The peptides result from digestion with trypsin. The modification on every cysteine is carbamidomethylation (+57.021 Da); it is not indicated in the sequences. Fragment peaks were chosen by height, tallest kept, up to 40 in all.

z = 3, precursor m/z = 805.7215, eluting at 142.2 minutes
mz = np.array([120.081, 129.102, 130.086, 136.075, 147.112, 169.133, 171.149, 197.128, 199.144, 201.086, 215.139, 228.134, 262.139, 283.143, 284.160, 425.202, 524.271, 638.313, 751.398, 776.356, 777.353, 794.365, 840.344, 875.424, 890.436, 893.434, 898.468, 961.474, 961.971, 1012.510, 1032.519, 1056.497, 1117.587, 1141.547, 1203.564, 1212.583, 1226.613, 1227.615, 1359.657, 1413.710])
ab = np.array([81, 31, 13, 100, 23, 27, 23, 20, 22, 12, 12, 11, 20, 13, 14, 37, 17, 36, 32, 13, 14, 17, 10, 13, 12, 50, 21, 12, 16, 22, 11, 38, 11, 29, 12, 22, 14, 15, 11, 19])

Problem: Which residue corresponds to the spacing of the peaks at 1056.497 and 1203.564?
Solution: The peaks are 147.067 apart, matching phenylalanine (F) with residue mass 147.068.

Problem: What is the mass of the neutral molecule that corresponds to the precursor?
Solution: That works out to 2414.143 Da: (m/z − 1.00728) × 3.

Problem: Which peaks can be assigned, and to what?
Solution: {"147.112": "y1 +K", "262.139": "y2 +D", "425.202": "y3 +Y", "524.271": "y4 +V", "638.313": "y5 +N", "751.398": "y6 +L", "898.468": "y7 +F", "1012.510": "y8 +N", "1141.547": "y9 +E", "1212.583": "y10 +A", "1359.657": "y11 +F", "794.365": "b8", "893.434": "b9 +V", "1056.497": "b10 +Y", "1203.564": "b11 +F", "129.102": "y1-18", "130.086": "y1-17", "776.356": "b8-18", "875.424": "b9-18", "201.086": "int EA", "228.134": "int LN", "120.081": "immonium F", "136.075": "immonium Y"}

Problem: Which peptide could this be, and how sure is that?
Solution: KEATGYGSVYFAENFLNVYDK
Confidence in the match: secure

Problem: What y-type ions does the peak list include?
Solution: y1, y2, y3, y4, y5, y6, y7, y8, y9, y10 and y11.

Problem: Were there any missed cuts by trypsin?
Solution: 1: after K1.

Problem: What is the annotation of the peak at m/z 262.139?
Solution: m/z: 262.139 | Ion: y2 | Description: the last 2 residues (DK), charge 1+